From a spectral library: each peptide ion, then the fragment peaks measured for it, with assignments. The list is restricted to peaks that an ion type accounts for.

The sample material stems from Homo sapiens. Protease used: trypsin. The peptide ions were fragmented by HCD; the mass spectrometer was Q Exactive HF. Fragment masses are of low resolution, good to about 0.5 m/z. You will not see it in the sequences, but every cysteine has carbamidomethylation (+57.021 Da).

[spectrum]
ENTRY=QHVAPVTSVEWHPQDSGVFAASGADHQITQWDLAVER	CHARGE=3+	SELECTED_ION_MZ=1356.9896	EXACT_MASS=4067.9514
# m/z	norm. int. %	label
175.09	20	y1
248.11	34	b2-H2O
249.07	100	b2-NH3
266.08	50	b2
304.26	6	y2
347.16	19	b3-H2O
348.15	52	b3-NH3
365.20	42	b3
366.19	10	b3 13C
385.18	7	y3-H2O
403.27	6	y3
418.22	22	b4-H2O
419.19	32	b4-NH3
420.07	8	b4-NH3 13C
436.31	13	b4
474.27	9	y4
587.35	67	y5
588.32	20	y5 13C
702.42	14	y6
703.37	6	y6 13C
888.43	14	y7
889.38	6	y7 13C
999.43	6	y8-NH3
1016.45	16	y8
1017.35	7	y8 13C
1117.60	28	y9
1118.64	20	y9 13C
1230.61	20	y10
1231.62	15	y10 13C
1340.71	14	y11-H2O or y25-H2O^2
1349.79	19	y25^2
1353.71	5	b12-H2O
1354.63	6	b12-NH3
1495.66	18	y12
1496.63	12	y12 13C
Match confidence: 99%

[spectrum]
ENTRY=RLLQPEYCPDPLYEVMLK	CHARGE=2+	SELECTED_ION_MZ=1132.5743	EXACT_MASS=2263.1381
# m/z	norm. int. %	label
129.15	10	a1 or y1-H2O
136.11	18	Y immonium
147.17	16	y1
260.15	16	y2
270.27	3	b2
355.27	7	a3
366.23	3	b3-NH3
373.20	7	y3-H2O
374.20	8	y3-NH3
383.20	9	b3
391.17	13	y3
483.38	6	a4
490.32	9	y4
494.33	5	b4-NH3
511.28	37	b4
512.25	9	b4 13C
602.37	8	y5-NH3
619.41	3	y5
685.54	15	b11^2
709.40	3	a6
720.31	3	b6-NH3
737.46	16	b6
738.45	4	b6 13C
782.51	4	y6
872.43	5	a7
900.51	17	b7
901.44	5	b7 13C
992.47	6	y8
993.52	4	y8 13C
1032.50	11	a8
1060.49	30	b8
1061.51	12	b8 13C
1255.57	13	b10-NH3
1256.55	8	b10-NH3 13C
1272.57	100	b10
1273.56	60	b10 13C
1482.70	8	b12
1483.83	6	b12 13C
Match confidence: 99%

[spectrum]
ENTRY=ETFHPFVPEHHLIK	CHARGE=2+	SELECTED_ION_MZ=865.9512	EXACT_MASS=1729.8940
# m/z	norm. int. %	label
129.21	25	y1-H2O
213.06	22	b2-H2O
260.31	19	y2
360.19	18	b3-H2O
492.37	16	y4-H2O
497.27	28	b4-H2O
510.30	46	y4
515.30	84	b4
647.42	41	y5
759.32	27	b6
801.52	83	y13^2
840.42	16	b7-H2O
858.46	62	b7
859.46	14	b7 13C
873.52	74	y7
1084.67	17	b9
1119.54	17	y9
1203.60	26	b10-H2O
1216.62	100	y10
1217.69	21	y10 13C
1221.62	46	b10
1222.51	17	b10 13C
Match confidence: 99%